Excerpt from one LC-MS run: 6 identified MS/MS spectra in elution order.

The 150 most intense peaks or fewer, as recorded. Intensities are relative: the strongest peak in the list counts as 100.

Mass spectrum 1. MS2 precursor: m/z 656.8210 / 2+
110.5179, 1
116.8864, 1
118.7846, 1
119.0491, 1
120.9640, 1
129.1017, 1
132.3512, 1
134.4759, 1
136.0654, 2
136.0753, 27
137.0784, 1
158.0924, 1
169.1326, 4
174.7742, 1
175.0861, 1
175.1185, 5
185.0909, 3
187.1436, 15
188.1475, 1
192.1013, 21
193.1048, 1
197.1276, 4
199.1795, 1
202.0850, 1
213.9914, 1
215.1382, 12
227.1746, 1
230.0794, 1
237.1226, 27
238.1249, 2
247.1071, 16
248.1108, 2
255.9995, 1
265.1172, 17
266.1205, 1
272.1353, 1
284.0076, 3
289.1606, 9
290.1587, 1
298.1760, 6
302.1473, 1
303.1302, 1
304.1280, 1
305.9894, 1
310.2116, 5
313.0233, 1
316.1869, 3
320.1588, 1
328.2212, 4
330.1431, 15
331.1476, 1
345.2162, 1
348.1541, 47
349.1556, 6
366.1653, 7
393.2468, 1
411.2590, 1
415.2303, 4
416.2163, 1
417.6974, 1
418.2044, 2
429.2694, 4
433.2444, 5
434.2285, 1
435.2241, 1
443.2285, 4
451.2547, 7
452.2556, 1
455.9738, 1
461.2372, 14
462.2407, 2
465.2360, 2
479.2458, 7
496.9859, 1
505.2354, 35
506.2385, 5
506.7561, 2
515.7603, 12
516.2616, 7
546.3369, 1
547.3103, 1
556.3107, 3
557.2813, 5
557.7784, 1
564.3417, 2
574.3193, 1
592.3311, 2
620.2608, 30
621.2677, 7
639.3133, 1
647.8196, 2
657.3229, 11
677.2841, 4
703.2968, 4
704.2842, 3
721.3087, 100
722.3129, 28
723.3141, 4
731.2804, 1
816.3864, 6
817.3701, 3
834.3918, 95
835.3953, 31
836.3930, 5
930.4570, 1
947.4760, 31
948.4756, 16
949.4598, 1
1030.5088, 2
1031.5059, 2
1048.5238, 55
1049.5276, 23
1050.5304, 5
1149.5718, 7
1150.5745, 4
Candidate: YTTLLTDSENR - 0.99
Intensity explained: 87%
Bond coverage: 10 of 10
Neutral mass: 1311.627 Da
Matched peaks:
ion	m/z
y1	175.12
y2	289.16
y3	418.20
y4	505.24
y5	620.26
y6	721.31
y7	834.39
y7^2+	417.70
y8	947.48
y9	1048.52
y10	1149.57
b2	265.12
b3	366.17
b4	479.25
b5	592.33
y1-17	158.09
y2-17	272.14
y6-18	703.30
y6-17	704.28
y7-18	816.39
y7-17	817.37
y8-17	930.46
y8-18^2+	465.24
y9-18	1030.51
y9-18^2+	515.76
b2-18	247.11
b3-18	348.15
b4-18	461.24
b5-18	574.32
a2	237.12
a4	451.25
prec-18^2+	647.82
int. TL-28	187.14
int. TL-18	197.13
int. LL-28	199.18
int. TL	215.14
int. LL	227.17
int. TTL-18	298.18
int. TLL-18	310.21
int. TTL	316.19
int. TLL	328.22
int. TTLL	429.27
imm. Y	136.08
imm. Y isotope	137.08
int. TL-28 isotope	188.15
a2 isotope	238.12
b2-18 isotope	248.11
b2 isotope	266.12
b3-18 isotope	349.16
a4 isotope	452.26
b4-18 isotope	462.24
y4 isotope	506.24
y9-18^2+ isotope	516.26
y5 isotope	621.27
y6 isotope	722.31
y6 2nd isotope	723.31
y7 isotope	835.40
y7 2nd isotope	836.39
y8 isotope	948.48
y9-18 isotope	1031.51
y9 isotope	1049.53
y9 2nd isotope	1050.53
y10 isotope	1150.57

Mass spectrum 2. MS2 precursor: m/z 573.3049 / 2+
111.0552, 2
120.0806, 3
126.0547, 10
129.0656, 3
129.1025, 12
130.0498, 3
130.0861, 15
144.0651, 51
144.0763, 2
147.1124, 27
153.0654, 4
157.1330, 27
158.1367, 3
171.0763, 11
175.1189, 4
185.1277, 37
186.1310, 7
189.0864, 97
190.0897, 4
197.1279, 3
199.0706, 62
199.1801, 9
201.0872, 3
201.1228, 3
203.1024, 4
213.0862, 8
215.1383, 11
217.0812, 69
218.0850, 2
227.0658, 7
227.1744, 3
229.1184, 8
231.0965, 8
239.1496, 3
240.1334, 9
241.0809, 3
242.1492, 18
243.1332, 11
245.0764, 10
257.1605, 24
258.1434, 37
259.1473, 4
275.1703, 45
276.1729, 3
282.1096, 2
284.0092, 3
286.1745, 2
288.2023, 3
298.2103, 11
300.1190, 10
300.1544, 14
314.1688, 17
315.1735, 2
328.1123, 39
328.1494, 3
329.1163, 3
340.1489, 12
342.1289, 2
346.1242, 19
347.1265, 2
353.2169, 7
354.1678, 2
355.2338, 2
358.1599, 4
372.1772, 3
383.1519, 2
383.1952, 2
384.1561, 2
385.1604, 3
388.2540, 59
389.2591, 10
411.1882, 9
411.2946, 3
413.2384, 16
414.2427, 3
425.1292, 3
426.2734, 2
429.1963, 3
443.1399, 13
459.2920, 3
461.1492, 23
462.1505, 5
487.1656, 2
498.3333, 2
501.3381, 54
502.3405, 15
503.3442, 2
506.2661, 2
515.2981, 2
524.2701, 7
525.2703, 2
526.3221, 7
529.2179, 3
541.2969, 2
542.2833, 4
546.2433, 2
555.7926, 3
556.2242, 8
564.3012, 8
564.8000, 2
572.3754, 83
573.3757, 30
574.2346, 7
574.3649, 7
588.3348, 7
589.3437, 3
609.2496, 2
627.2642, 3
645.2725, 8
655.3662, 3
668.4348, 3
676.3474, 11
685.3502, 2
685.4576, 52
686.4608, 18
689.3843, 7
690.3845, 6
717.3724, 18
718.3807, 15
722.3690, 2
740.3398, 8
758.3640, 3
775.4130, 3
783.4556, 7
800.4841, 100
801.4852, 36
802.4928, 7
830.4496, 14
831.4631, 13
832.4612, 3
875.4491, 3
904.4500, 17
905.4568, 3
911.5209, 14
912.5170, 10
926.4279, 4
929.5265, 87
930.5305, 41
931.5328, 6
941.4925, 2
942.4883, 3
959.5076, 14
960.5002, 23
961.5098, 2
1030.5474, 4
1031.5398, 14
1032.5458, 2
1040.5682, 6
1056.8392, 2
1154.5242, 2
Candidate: DTEDLALLQK - 0.99
Intensity explained: 68%
Bond coverage: 7 of 9
Neutral mass: 1144.595 Da
Matched peaks:
ion	m/z
y1	147.11
y2	275.17
y3	388.25
y4	501.34
y6	685.46
y7	800.48
y8	929.53
b2	217.08
b3	346.12
b4	461.15
b6	645.27
y1-18	129.10
y1-17	130.09
y2-18	257.16
y2-17	258.14
y6-17	668.43
y7-17	783.46
y8-18	911.52
b2-18	199.07
b3-18	328.11
b4-18	443.14
b5-18	556.22
b6-18	627.26
b7-18	740.34
a2	189.09
prec-18^2+	564.30
int. LA-28	157.13
int. LA	185.13
int. LL-28	199.18
int. DL-28	201.12
int. TE-28	203.10
int. TE-18	213.09
int. ED-18	227.07
int. LL	227.17
int. DL	229.12
int. TE	231.10
int. LQ	242.15
int. ED	245.08
int. LAL	298.21
int. DLA	300.15
int. EDL-18	340.15
int. LLQ	355.23
int. EDL	358.16
int. LALL	411.29
int. DLAL	413.24
int. EDLA	429.20
int. LA-28 isotope	158.14
int. LA isotope	186.13
a2 isotope	190.09
b2 isotope	218.09
y2-17 isotope	259.15
y2 isotope	276.17
b3-18 isotope	329.12
b3 isotope	347.13
y3 isotope	389.26
int. DLAL isotope	414.24
b4 isotope	462.15
y4 isotope	502.34
y4 2nd isotope	503.34
prec-18^2+ isotope	564.80
y6 isotope	686.46
y7 isotope	801.49
y7 2nd isotope	802.49
y8-18 isotope	912.52
y8 isotope	930.53
y8 2nd isotope	931.53

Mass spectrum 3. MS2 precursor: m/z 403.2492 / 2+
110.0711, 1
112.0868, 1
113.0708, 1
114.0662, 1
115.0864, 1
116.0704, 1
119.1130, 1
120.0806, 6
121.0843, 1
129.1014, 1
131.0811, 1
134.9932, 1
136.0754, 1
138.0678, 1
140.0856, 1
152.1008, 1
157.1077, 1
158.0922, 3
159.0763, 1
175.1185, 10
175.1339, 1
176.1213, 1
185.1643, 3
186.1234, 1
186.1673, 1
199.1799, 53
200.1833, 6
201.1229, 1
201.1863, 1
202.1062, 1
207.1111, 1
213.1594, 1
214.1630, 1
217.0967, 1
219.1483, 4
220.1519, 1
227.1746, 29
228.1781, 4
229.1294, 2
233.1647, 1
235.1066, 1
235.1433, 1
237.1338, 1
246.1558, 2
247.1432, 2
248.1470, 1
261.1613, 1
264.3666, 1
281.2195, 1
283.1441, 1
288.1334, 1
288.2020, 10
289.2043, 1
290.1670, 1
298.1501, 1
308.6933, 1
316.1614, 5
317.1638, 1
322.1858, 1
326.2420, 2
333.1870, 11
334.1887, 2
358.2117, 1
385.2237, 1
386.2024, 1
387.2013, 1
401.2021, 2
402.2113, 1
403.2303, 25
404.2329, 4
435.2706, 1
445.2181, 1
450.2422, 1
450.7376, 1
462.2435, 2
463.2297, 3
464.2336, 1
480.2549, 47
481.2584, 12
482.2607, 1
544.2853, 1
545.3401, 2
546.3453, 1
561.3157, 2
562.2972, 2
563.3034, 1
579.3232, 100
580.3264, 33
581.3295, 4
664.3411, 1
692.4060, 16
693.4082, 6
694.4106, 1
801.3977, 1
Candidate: LLVFSAR - 0.99
Intensity explained: 87%
Bond coverage: 6 of 6
Neutral mass: 804.484 Da
Matched peaks:
ion	m/z
y1	175.12
y2	246.16
y3	333.19
y4	480.25
y5	579.32
y5^2+	290.17
y6	692.41
b2	227.17
b3	326.24
y1-18	157.11
y1-17	158.09
y2-17	229.13
y3-17	316.16
y4-18	462.24
y4-17	463.23
y5-18	561.32
y5-17	562.30
a2	199.18
int. SA-28	131.08
int. SA	159.08
int. LV-28	185.16
int. FS-28	207.11
int. LV	213.16
int. FS-18	217.10
int. VF-28	219.15
int. FS	235.11
int. VF	247.14
imm. R-17	112.09
imm. F	120.08
imm. F isotope	121.08
y1 isotope	176.12
int. LV-28 isotope	186.17
a2 isotope	200.18
a2 2nd isotope	201.19
int. LV isotope	214.16
int. VF-28 isotope	220.15
b2 isotope	228.18
int. VF isotope	248.15
y3-17 isotope	317.16
y3 isotope	334.19
y4-17 isotope	464.23
y4 isotope	481.26
y4 2nd isotope	482.26
y5-17 isotope	563.30
y5 isotope	580.33
y5 2nd isotope	581.33
y6 isotope	693.41
y6 2nd isotope	694.41

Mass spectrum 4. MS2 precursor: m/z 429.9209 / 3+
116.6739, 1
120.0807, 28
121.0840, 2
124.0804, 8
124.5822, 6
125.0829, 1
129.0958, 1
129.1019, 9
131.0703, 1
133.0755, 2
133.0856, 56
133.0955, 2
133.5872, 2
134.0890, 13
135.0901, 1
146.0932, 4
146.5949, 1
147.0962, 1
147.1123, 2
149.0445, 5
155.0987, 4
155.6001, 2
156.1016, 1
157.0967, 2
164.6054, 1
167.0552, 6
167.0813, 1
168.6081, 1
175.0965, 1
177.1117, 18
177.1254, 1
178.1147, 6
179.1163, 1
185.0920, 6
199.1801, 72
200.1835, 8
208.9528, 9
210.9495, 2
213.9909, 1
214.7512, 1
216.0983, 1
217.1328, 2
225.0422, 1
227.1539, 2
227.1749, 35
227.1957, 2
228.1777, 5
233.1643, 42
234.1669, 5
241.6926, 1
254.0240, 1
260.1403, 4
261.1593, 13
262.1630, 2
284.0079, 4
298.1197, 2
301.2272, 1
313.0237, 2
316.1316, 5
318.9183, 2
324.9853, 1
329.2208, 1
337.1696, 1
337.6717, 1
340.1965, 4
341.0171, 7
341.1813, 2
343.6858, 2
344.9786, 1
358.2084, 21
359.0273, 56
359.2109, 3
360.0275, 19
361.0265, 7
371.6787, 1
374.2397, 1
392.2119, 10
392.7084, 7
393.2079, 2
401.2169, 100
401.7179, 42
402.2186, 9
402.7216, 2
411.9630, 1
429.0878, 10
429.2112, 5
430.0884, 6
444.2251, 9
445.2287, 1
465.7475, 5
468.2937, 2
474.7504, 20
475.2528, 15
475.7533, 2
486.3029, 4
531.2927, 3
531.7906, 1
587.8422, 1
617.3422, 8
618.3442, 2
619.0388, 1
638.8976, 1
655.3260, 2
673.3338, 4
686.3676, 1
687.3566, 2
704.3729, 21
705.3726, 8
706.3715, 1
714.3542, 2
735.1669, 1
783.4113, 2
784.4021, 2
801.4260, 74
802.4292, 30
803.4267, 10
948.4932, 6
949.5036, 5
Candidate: LLLFPSMKPNK - 0.99
Intensity explained: 68%
Bond coverage: 8 of 10
Neutral mass: 1286.741 Da
Matched peaks:
ion	m/z
y1	147.11
y3	358.21
y4	486.30
y5	617.34
y6	704.37
y7	801.43
y7^2+	401.22
y8	948.49
y8^2+	474.75
y9^2+	531.29
b2	227.17
y1-18	129.10
y3-18	340.20
y3-17	341.18
y4-18	468.29
y6-18	686.37
y6-18^2+	343.69
y7-18	783.41
y7-17	784.40
y7-18^2+	392.21
y8-18^2+	465.75
a2	199.18
int. PS-28	157.10
int. PS-18	167.08
int. PS	185.09
int. LF-28	233.16
int. MK	260.14
int. LF	261.16
int. PSM-18	298.12
int. PSM	316.13
int. LLF	374.24
int. PSMK	444.23
int. PSMKPN	655.33
imm. F	120.08
imm. F isotope	121.08
a2 isotope	200.18
b2 isotope	228.18
int. LF-28 isotope	234.17
int. LF isotope	262.16
y3 isotope	359.21
y7^2+ isotope	401.72
y7^2+ 2nd isotope	402.22
y7^2+ 3rd isotope	402.72
int. PSMK isotope	445.23
y8^2+ isotope	475.25
y8^2+ 2nd isotope	475.75
y9^2+ isotope	531.79
y5 isotope	618.34
y6 isotope	705.37
y6 2nd isotope	706.37
y7 isotope	802.43
y7 2nd isotope	803.43
y8 isotope	949.50

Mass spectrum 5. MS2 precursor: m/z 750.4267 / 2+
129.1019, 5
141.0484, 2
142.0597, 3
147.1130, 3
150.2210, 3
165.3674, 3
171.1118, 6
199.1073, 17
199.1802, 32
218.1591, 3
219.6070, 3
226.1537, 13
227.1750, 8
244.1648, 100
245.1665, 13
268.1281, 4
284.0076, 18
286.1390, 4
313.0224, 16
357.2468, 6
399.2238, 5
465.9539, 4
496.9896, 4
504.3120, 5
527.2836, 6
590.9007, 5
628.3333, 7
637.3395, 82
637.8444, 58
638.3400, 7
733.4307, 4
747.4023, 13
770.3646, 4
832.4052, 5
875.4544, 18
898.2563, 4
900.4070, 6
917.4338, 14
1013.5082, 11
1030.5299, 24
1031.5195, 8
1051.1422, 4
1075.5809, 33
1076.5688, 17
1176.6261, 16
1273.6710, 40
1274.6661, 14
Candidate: LLPTSLQNEFIPK - 0.99
Intensity explained: 76%
Bond coverage: 9 of 12
Neutral mass: 1498.839 Da
Matched peaks:
ion	m/z
y1	147.11
y2	244.16
y3	357.25
y4	504.31
y6	747.40
y7	875.45
y9	1075.58
y10	1176.63
y11	1273.67
y11^2+	637.34
b2	227.18
y1-18	129.10
y2-18	226.15
y11-18^2+	628.33
a2	199.18
int. PT-28	171.11
int. PT	199.11
int. PTS-18	268.13
int. PTS	286.14
int. LPTS	399.22
int. PTSLQ	527.28
y2 isotope	245.17
y11^2+ isotope	637.84
y11^2+ 2nd isotope	638.34
y11 isotope	1274.67

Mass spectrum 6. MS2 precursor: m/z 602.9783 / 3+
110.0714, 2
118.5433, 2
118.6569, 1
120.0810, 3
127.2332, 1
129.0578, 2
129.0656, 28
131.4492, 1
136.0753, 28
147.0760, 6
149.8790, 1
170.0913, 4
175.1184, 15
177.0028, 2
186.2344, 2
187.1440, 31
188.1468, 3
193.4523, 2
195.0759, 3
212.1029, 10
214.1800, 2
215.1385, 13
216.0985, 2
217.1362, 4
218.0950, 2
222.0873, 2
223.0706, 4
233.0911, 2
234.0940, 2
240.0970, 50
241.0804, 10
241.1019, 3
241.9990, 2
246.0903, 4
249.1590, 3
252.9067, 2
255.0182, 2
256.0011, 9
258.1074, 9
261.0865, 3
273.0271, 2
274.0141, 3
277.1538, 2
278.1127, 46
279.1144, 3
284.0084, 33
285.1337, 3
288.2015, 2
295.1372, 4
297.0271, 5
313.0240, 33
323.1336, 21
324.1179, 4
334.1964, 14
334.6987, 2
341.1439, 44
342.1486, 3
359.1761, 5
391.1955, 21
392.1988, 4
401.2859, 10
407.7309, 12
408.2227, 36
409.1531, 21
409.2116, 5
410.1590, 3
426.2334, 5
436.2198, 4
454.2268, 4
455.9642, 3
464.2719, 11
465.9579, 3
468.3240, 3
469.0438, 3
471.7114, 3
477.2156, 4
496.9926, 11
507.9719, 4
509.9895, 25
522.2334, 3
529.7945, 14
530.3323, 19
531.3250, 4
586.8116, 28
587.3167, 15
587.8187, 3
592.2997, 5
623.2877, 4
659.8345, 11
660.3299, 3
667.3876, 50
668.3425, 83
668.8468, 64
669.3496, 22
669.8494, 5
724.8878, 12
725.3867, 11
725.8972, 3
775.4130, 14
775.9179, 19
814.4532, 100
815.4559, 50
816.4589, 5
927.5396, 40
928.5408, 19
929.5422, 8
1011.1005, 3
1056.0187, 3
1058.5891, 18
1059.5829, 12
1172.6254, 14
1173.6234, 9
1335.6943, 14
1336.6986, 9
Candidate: EQTIYNMIFHELIR - 0.99
Intensity explained: 75%
Bond coverage: 12 of 13
Neutral mass: 1805.913 Da
Matched peaks:
ion	m/z
y1	175.12
y2	288.20
y3	401.29
y4	530.33
y5	667.39
y5^2+	334.20
y6	814.45
y6^2+	407.73
y7	927.54
y7^2+	464.27
y8	1058.59
y8^2+	529.79
y9	1172.63
y9^2+	586.81
y10	1335.69
y10^2+	668.34
y11^2+	724.89
y12^2+	775.41
b2	258.11
y10-17^2+	659.83
b2-18	240.10
b2-17	241.08
b3-18	341.14
b4-18	454.23
int. TI-28	187.14
int. TI	215.14
int. NM-28	218.10
int. NM	246.09
int. IY-28	249.16
int. IY	277.15
int. YN	278.11
int. FH	285.13
int. NMI	359.18
int. IYN	391.20
int. MIF	392.20
int. YNM	409.15
int. IYNM	522.23
imm. H	110.07
imm. F	120.08
imm. Y	136.08
int. TI-28 isotope	188.15
b2-18 isotope	241.10
int. YN isotope	279.11
y5^2+ isotope	334.70
b3-18 isotope	342.15
int. YNM isotope	410.16
y9^2+ isotope	587.32
y9^2+ 2nd isotope	587.82
y10-17^2+ isotope	660.33
y10^2+ isotope	668.85
y10^2+ 2nd isotope	669.35
y10^2+ 3rd isotope	669.85
y11^2+ isotope	725.39
y12^2+ isotope	775.92
y6 isotope	815.46
y6 2nd isotope	816.46
y7 isotope	928.54
y7 2nd isotope	929.54
y9 isotope	1173.62
y10 isotope	1336.70

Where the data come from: Sample origin: Homo sapiens. enzyme=trypsin. Fragmented by HCD.